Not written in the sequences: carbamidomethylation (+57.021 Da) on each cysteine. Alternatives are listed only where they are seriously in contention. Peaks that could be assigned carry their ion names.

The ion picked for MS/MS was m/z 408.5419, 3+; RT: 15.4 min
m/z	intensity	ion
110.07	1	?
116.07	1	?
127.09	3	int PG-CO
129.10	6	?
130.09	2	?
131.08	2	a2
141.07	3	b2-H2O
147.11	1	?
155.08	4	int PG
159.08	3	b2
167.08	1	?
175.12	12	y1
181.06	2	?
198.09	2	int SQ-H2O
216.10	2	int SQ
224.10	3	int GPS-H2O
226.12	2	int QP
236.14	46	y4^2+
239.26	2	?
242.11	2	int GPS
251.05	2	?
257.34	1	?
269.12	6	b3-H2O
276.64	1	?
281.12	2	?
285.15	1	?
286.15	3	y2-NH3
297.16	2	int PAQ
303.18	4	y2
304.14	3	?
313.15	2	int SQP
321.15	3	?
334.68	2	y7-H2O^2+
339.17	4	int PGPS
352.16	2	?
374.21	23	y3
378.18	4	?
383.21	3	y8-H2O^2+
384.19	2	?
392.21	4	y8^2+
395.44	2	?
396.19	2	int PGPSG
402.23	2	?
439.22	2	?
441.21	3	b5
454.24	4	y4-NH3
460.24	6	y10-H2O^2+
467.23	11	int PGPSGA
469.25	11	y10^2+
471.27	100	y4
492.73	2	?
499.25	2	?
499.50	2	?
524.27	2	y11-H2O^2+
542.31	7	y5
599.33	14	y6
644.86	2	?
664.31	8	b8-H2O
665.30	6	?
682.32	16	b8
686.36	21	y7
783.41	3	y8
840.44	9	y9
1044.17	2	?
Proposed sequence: ASQPGPSGAPAQR
Match probability: 99%
PTMs: none; Molecular formula: C50H82N18O18; Theoretical neutral mass: 1222.6054 Da; Error: -1.3 ppm

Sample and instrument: The sample was obtained from Homo sapiens. Method used for fragmentation: HCD.